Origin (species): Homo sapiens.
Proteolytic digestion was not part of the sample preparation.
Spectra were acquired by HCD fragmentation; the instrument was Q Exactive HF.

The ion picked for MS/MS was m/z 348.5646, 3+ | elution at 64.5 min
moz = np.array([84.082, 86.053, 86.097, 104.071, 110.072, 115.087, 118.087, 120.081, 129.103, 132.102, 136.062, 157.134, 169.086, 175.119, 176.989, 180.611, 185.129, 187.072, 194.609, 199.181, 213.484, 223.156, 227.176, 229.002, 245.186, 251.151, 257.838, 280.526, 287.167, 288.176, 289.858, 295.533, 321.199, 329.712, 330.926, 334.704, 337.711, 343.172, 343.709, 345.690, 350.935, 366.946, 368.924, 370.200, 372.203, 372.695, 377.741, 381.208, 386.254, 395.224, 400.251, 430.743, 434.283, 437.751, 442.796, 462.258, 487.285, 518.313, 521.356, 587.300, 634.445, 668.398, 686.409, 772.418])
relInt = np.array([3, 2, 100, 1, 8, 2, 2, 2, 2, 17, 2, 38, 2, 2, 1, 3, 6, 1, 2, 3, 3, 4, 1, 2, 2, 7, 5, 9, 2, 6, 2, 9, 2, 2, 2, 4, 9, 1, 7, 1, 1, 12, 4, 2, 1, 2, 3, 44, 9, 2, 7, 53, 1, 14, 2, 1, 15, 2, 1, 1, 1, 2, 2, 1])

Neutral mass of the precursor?
Applying (m/z − 1.00728) × 3 yields 1042.672 Da.

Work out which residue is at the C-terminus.
Leucine or isoleucine (L/I)

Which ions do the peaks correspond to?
{"y1 +L": 132.102, "y2 +L": 245.186, "b2 +HL": 251.151, "b3(2+) +H": 194.609, "b5(2+) +GK": 287.167, "b6 +L": 686.409, "b6(2+)": 343.709, "b7(2+) +I": 400.251, "y2-18": 227.176, "b3-18": 370.200, "b6-18": 668.398, "b6-18(2+)": 334.704, "a2": 223.156, "K-17 immonium": 84.082, "L/I immonium": 86.097, "H immonium": 110.072}

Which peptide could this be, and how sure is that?
#1 HLHGKLILL - 0.99

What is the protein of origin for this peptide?
WD repeat-containing protein 43 (WDR43, Q15061), residues 567 to 575.

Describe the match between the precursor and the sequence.
Compared with the calculated m/z (348.5623), the error amounts to +6.5 ppm.

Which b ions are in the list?
b2, b3, b5, b6 and b7.

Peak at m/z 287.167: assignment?
The peak at m/z 287.167 is the ion b5(2+), which here means the first 5 residues (HLHGK), charge 2+.